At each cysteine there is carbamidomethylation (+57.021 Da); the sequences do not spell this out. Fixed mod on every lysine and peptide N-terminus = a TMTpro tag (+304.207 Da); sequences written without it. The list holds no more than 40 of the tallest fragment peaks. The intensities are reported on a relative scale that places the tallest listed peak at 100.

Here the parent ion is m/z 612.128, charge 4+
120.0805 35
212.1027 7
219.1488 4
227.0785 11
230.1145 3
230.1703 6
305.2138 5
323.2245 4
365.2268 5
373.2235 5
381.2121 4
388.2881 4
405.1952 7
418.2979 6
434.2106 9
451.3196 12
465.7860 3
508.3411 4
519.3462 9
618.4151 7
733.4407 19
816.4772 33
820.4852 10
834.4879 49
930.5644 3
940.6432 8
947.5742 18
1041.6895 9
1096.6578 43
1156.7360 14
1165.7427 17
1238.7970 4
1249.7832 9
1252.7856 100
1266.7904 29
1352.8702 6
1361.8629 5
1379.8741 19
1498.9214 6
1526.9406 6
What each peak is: {"imm. F": 120.0805, "internal-PN": 212.1027, "whole tag": 305.2138, "b1+": 418.2979, "y1+": 451.3196, "b2+": 519.3462, "b3+": 618.4151, "b4+": 733.4407, "b5-H2O+": 816.4772, "b5+": 834.4879, "y3+": 940.6432, "b6+": 947.5742, "y4+": 1041.6895, "y6+": 1252.7856, "y8+": 1498.9214}
Rank 1: LTVDTIFVPNTGKK (prob. 0.99)
PTMs: only the fixed ones; Molecular formula: C94[13C]21H192N20[15N]6O30; Matched intensity: 58%; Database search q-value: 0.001; From protein: Non-selective voltage-gated ion channel VDAC3 (Vdac3, Q9R1Z0); Position in protein: 97-110; Species: Rattus norvegicus; Stretches of unproven order: F7-V8, P9-N10, G12-K13

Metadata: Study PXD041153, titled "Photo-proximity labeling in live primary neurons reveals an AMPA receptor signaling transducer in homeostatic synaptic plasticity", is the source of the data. Species of origin: Rattus norvegicus. Conditions of this sample: material: primary neurons. Protease used: trypsin. Instrument used: Orbitrap Exploris 480. Fragments with a clear isotope pattern were recalculated as singly charged ions.